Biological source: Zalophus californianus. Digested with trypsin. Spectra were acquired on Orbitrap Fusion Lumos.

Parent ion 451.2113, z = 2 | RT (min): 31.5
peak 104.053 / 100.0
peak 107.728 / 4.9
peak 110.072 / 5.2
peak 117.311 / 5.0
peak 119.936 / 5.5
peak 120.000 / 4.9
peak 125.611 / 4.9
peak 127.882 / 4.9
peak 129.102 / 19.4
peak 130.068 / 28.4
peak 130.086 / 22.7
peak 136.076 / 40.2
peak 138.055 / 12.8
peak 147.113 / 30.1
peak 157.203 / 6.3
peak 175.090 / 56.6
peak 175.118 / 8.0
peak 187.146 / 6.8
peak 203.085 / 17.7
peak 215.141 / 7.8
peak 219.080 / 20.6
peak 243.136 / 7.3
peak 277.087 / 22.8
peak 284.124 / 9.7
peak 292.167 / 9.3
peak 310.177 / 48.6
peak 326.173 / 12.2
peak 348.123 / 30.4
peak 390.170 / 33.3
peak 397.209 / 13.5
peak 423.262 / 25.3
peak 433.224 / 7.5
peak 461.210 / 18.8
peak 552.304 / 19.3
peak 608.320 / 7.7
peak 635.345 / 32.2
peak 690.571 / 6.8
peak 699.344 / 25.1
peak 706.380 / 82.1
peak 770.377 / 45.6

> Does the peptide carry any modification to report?
Yes. What should be reported: oxidation on M3.

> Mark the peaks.
147.113 (y1 +K) | 310.177 (y2 +Y) | 423.262 (y3 +L) | 552.304 (y4 +E) | 699.344 (y5 +M(+15.99)) | 770.377 (y6 +A) | 203.085 (b2 +MA) | 129.102 (y1-H2O) | 130.086 (y1-NH3) | 292.167 (y2-H2O) | 635.345 (y5-CH4SO) | 706.380 (y6-CH4SO) | 175.090 (a2) | 215.141 (int. EL-CO) | 219.080 (int. AM(+15.99)) | 243.136 (int. EL) | 277.087 (int. M(+15.99)E) | 348.123 (int. AM(+15.99)E) | 390.170 (int. M(+15.99)EL) | 461.210 (int. AM(+15.99)EL) | 104.053 (immonium M) | 136.076 (immonium Y)

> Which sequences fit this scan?
1. MAM(+15.99)ELYK (confidence 99%)

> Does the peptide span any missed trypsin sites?
None present.

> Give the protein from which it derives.
C4b-binding protein alpha chain isoform X1 (C4BPA, A0A6J2ESF8), residues 598 to 604.

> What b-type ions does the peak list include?
b2.

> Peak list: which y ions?
y1, y2, y3, y4, y5 and y6.